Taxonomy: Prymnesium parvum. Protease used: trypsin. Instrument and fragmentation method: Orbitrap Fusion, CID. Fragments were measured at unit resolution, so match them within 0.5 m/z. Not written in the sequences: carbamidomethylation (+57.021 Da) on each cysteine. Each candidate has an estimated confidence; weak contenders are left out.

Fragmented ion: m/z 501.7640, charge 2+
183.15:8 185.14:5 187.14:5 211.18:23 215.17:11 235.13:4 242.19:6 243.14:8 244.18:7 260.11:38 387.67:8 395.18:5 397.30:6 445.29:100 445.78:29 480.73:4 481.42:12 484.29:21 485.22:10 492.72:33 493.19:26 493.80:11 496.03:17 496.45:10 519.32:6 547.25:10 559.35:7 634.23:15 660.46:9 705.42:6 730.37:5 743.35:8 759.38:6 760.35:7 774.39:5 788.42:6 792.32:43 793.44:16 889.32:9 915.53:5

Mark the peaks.
519.32: y(5), 260.11: y(5)++, 634.23: y(6) +D, 705.42: y(7) +A, 792.32: y(8) +S, 889.32: y(9) +P, 445.29: y(9)++, 211.18: b(2) +LP, 484.29: b(5) +SAD, 759.38: b(8) +GFA, 774.39: y(8)-H2O, 183.15: a(2), 492.72: precursor-H2O++, 793.44: y(8) M+1

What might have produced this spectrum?
* LPSADGFAPK, 99%